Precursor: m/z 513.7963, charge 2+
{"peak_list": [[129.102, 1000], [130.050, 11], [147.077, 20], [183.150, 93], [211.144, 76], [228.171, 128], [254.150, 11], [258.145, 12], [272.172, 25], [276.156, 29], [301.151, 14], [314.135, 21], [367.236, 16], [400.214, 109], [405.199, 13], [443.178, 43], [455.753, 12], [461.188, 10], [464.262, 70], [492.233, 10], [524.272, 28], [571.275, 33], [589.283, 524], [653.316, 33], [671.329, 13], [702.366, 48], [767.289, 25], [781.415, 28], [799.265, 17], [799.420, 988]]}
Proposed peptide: VKPLPSEEK
Confidence: 99%
PTMs: none
Elemental formula: C46H79N11O15
Monoisotopic mass: 1025.5757 Da
Share of listed intensity explained: 93%
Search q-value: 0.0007
Neutral mass: 1025.578 Da
Termini: one end was not made by the enzyme
Residues whose order the peaks leave open: E8-K9
Ion assignments: 276.156 = y2+; 405.199 = y3+; 492.233 = y4+; 589.283 = y5+; 702.366 = y6+; 799.420 = y7+; 400.214 = y7++; 464.262 = y8++; 228.171 = b2+; 129.102 = y1-H2O+; 258.145 = y2-H2O+; 571.275 = y5-H2O+; 781.415 = y7-H2O+; 455.753 = y8-NH3++; 211.144 = b2-NH3+; 314.135 = internal PSE; 443.178 = internal PSEE; 524.272 = internal PLPSE; 653.316 = internal PLPSEE

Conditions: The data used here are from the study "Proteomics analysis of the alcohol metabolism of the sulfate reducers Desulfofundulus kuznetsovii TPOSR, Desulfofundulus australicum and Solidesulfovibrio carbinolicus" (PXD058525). Sample details: organism: Desulfofundulus kuznetsovii; strain: TPOSR; material: cells; genotype: wild type; treatment: electron donor: butanol; dose: 5 mM; medium: sulfate basal medium with cobalt and vitamin B12; time: mid-exponential phase; setting: 55 °C. Digestion was done with trypsin. Fragmentation by HCD; spectra measured on Orbitrap Exploris 480.